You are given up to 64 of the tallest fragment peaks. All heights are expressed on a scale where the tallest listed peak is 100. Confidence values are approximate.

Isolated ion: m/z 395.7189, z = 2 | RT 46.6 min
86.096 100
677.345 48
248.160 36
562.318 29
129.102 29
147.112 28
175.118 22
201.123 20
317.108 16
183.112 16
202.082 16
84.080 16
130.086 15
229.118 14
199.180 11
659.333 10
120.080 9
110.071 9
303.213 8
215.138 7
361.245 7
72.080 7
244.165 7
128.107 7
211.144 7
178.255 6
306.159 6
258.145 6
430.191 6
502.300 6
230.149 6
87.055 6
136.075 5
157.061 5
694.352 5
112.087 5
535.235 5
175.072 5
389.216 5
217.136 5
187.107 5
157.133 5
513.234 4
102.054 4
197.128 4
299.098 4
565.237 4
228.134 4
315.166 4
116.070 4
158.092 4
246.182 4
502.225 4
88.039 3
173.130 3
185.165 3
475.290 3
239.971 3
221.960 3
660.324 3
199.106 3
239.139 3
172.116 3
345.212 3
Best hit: LDSNITK [near certain, 99%]
Elemental formula: C33H59N9O13
Calculated mass: 789.4232 Da
Error: +0.0 ppm
Explained intensity: 65%
Backbone bonds with an ion: 6 of 6
Neutral mass: 789.423 Da
Residues the ladder does not order: none
Peak labels:
86.096	immonium L/I
677.345	y6
248.160	y2
562.318	y5
129.102	y1-H2O
147.112	y1
201.123	a2
317.108	internal DSN
202.082	internal SN
84.080	immonium K-NH3
130.086	y1-NH3
229.118	b2
659.333	y6-H2O
215.138	internal IT
361.245	y3
430.191	b4
230.149	y2-H2O
87.055	immonium N
197.128	internal IT-H2O
299.098	internal DSN-H2O
228.134	internal NI
315.166	internal SNI
88.039	immonium D
475.290	y4
660.324	y6-NH3

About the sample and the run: Cleaved with trypsin. Frag. method: HCD.